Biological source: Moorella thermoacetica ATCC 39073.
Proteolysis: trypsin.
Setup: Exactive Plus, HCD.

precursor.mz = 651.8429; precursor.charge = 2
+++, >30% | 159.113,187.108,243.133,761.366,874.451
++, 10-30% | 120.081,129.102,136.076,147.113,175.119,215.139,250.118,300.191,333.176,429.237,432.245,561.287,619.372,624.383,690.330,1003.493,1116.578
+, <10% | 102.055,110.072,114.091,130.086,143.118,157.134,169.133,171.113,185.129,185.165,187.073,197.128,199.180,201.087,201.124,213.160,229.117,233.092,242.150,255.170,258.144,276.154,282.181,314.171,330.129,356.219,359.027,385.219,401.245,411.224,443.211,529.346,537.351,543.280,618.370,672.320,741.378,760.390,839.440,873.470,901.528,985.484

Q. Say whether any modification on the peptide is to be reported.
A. Yes, record deamidation on Q7.

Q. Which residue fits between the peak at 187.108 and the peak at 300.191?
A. A gap of 113.083 fits leucine or isoleucine (L/I), residue mass 113.084.

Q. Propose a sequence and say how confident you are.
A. SVLELAQ(+0.98)EVGEK
Estimated confidence: 0.99

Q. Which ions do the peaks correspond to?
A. E immonium = 102.055; y1-H2O = 129.102; y1-NH3 = 130.086; y1 = 147.113; int LA-CO = 157.134; a2 = 159.113; int LA = 185.129; int VL-CO = 185.165; int GE = 187.073; b2 = 187.108; int AQ(+0.98) = 201.087; int EV-CO = 201.124; int VL = 213.160; int LE-CO = 215.139; int EV = 229.117; int LE = 243.133; y2-H2O = 258.144; y2 = 276.154; b3-H2O = 282.181; b3 = 300.191; int ELA = 314.171; int AQ(+0.98)E = 330.129; y3 = 333.176; int LEL = 356.219; b4-H2O = 411.224; b4 = 429.237; y4 = 432.245; int ELAQ(+0.98) = 443.211; y5-H2O = 543.280; y5 = 561.287; y6-H2O = 672.320; y6 = 690.330; y7 = 761.366; y8 = 874.451; y9-H2O = 985.484; y9 = 1003.493; y10 = 1116.578

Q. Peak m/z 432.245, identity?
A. Peak m/z 432.245 -> y4: the last 4 residues (VGEK), charge 1+.